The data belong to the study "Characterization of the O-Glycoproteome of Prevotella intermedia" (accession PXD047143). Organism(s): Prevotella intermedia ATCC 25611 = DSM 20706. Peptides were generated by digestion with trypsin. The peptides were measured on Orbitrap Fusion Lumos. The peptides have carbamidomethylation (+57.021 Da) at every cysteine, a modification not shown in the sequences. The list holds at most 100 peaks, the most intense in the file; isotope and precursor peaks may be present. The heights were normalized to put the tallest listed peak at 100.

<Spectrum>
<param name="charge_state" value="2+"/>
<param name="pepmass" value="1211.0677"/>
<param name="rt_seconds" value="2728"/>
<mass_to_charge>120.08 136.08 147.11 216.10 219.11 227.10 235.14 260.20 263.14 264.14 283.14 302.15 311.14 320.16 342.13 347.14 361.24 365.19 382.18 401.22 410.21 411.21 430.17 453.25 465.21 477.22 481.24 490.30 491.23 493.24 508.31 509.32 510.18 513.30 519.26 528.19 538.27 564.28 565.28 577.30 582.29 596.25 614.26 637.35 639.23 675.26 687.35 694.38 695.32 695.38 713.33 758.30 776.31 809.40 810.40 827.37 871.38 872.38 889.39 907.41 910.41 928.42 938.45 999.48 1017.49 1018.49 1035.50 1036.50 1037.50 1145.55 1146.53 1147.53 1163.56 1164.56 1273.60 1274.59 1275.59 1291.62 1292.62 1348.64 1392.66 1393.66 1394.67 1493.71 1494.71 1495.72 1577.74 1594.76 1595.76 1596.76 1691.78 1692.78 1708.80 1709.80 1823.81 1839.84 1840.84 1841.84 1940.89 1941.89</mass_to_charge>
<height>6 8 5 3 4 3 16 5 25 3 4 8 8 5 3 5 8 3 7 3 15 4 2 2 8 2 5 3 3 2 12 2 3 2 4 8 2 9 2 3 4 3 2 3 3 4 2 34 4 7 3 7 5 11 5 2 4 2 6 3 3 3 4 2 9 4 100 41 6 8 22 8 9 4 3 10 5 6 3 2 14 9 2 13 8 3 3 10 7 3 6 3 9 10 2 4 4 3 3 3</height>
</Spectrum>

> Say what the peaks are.
* 147.11 = y1
* 260.20 = y2
* 361.24 = y3
* 508.31 = y4
* 637.35 = y5
* 694.38 = y6
* 809.40 = y7
* 938.45 = y8
* 1035.50 = y9
* 1163.56 = y10
* 1291.62 = y11
* 1392.66 = y12
* 1493.71 = y13
* 1594.76 = y14
* 1708.80 = y15
* 1839.84 = y16
* 1940.89 = y17
* 263.14 = b2
* 410.21 = b3
* 481.24 = b4
* 582.29 = b5
* 713.33 = b6
* 827.37 = b7
* 928.42 = b8
* 490.30 = y4-H2O
* 1017.49 = y9-H2O
* 1145.55 = y10-H2O
* 1146.53 = y10-NH3
* 1273.60 = y11-H2O
* 1274.59 = y11-NH3
* 1577.74 = y14-NH3
* 1691.78 = y15-NH3
* 564.28 = b5-H2O
* 695.32 = b6-H2O
* 910.41 = b8-H2O
* 235.14 = a2
* 453.25 = a4
* 216.10 = internal NT
* 219.11 = internal FA
* 227.10 = internal PE
* 283.14 = internal YF-CO
* 302.15 = internal FAT-H2O
* 311.14 = internal YF
* 320.16 = internal FAT
* 342.13 = internal PED
* 347.14 = internal TMN
* 382.18 = internal YFA
* 528.19 = internal PEDGE
* 675.26 = internal PEDGEF
* 120.08 = Imm-F
* 136.08 = Imm-Y
* 264.14 = b2 isotope
* 411.21 = b3 isotope
* 509.32 = y4 isotope
* 565.28 = b5-H2O isotope
* 695.38 = y6 isotope
* 810.40 = y7 isotope
* 1018.49 = y9-H2O isotope
* 1036.50 = y9 isotope
* 1037.50 = y9 2nd isotope
* 1147.53 = y10-NH3 isotope
* 1164.56 = y10 isotope
* 1275.59 = y11-NH3 isotope
* 1292.62 = y11 isotope
* 1393.66 = y12 isotope
* 1394.67 = y12 2nd isotope
* 1494.71 = y13 isotope
* 1495.72 = y13 2nd isotope
* 1595.76 = y14 isotope
* 1596.76 = y14 2nd isotope
* 1692.78 = y15-NH3 isotope
* 1709.80 = y15 isotope
* 1840.84 = y16 isotope
* 1841.84 = y16 2nd isotope
* 1941.89 = y17 isotope

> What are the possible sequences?
VYFATMNTTTQQPEDGEFTLK
Reliability: 99%
Also possible: none

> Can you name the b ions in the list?
b2, b3, b4, b5, b6, b7 and b8.

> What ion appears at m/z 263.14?
The ion b2 gives the peak at m/z 263.14; it corresponds to the first 2 residues (VY), charge 1+.

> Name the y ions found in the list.
y1, y2, y3, y4, y5, y6, y7, y8, y9, y10, y11, y12, y13, y14, y15, y16 and y17.

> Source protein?
Lipocalin-like domain-containing protein (CUB97_08380, A0A2M8MAP9), residues 113 to 133; number of other genes with the same peptide: 4.